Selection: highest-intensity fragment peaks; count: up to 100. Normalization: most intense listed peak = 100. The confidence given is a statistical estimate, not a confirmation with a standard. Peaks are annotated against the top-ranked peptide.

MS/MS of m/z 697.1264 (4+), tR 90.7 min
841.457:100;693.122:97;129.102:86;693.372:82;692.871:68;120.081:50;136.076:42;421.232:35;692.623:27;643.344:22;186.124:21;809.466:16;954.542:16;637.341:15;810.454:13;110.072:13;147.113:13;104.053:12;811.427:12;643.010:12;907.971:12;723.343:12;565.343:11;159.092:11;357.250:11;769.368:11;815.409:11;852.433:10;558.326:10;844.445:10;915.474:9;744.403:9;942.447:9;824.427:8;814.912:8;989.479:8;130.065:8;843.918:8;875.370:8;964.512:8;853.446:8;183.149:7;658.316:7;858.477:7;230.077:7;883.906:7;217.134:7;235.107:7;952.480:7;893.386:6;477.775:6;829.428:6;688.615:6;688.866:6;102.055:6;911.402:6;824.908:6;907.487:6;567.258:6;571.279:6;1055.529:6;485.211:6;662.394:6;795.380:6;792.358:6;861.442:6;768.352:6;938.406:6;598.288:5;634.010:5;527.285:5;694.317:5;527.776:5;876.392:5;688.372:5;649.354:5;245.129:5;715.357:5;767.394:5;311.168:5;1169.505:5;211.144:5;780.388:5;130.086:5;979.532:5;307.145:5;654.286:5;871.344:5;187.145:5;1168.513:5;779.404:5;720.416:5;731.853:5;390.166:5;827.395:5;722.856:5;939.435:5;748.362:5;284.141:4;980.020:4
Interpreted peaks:
ion	m/z
imm(E)	102.055
imm(F)	120.081
y1-H2O	129.102
y1-NH3	130.086
y1	147.113
imm(W)	159.092
int(LP-CO)	183.149
int(GK)	186.124
int(LP)	211.144
int(PW)	284.141
y3	357.250
y7 2+	421.232
y8 2+	477.775
b9-H2O 2+	527.285
b9-NH3 2+	527.776
y5	558.326
b5-H2O	598.288
y12 2+	662.394
precursor-H2O 4+	692.623
precursor-NH3 4+	692.871
precursor-NH3 4+ iso1	693.122
precursor-NH3 4+ iso2	693.372
b6	715.357
b12-H2O 2+	722.856
b12-NH3 2+	723.343
b12 2+	731.853
y6	744.403
b13-H2O 2+	779.404
b7-NH3	811.427
b14-H2O 2+	814.912
b14-NH3 2+	815.409
y7-NH3	824.427
y7	841.457
b15-NH3 2+	843.918
b15 2+	852.433
b16-NH3 2+	907.971
y16 2+	915.474
y8	954.542
b17-NH3 2+	964.512
y17 2+	979.532
Potential peptides:
  QTKEEVLKDFEDLAGKLPWSNPLK (90%)
Mods: none | Calculated monoisotopic mass: 2784.4698 Da | Intensity explained: 64% | Cleavages seen: 11 of 23 | Order taken from the database: Q1-V6, D9-D12, L13-G15, S20-N21, P22-L23

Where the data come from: Material from Homo sapiens was analysed. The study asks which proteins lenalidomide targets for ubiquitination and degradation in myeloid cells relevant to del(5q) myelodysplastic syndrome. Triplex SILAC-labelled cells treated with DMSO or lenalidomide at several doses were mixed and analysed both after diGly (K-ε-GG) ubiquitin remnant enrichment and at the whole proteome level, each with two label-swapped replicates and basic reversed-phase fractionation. Experimental condition: extract: whole proteome; method: triplex SILAC (light/medium/heavy), basic reversed-phase fractionation, Q Exactive; silac mix: light DMSO, medium lenalidomide 1 uM, heavy lenalidomide 10 uM; fraction: 02. Digest: trypsin. The method of fragmentation was HCD.